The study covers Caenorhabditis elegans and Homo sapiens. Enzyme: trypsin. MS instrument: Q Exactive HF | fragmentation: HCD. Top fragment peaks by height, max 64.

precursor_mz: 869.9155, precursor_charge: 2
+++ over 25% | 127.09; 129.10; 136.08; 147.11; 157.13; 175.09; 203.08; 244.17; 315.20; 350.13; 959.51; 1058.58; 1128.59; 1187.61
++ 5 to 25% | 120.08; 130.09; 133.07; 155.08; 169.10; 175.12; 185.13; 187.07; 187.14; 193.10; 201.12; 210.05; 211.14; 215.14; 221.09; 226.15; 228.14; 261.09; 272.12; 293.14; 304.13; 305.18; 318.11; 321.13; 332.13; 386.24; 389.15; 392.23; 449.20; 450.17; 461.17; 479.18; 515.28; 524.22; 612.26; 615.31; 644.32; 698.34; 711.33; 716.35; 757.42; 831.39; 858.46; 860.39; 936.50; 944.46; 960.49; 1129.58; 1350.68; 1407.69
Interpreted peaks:
- 147.11: y1
- 244.17: y2
- 315.20: y3
- 386.24: y4
- 515.28: y5
- 644.32: y6
- 858.46: y8
- 959.51: y9
- 1058.58: y10
- 1187.61: y11
- 1350.68: y12
- 1407.69: y13
- 203.08: b2
- 332.13: b3
- 389.15: b4
- 129.10: y1-18
- 130.09: y1-17
- 226.15: y2-18
- 175.09: a2
- 304.13: a3
- 169.10: AP internal
- 187.07: EG internal
- 187.14: TL-28 internal
- 193.10: GY-28 internal
- 201.12: VT internal
- 215.14: TL internal
- 221.09: GY internal
- 261.09: ME internal
- 272.12: EAA internal
- 318.11: MEG internal
- 350.13: EGY internal
- 136.08: imm(Y)
Best hit: AMEGYEVTTLEEAAPK (99%)
Theoretical neutral mass: 1737.8131 Da
Precursor error: +1.9 ppm
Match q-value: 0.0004
Source protein: Adenosylhomocysteinase (ahcy-1, P27604)
Taxon: Caenorhabditis elegans
Precursor neutral mass: 1737.816 Da
Residues the ladder does not order: A1-M2, T9-L10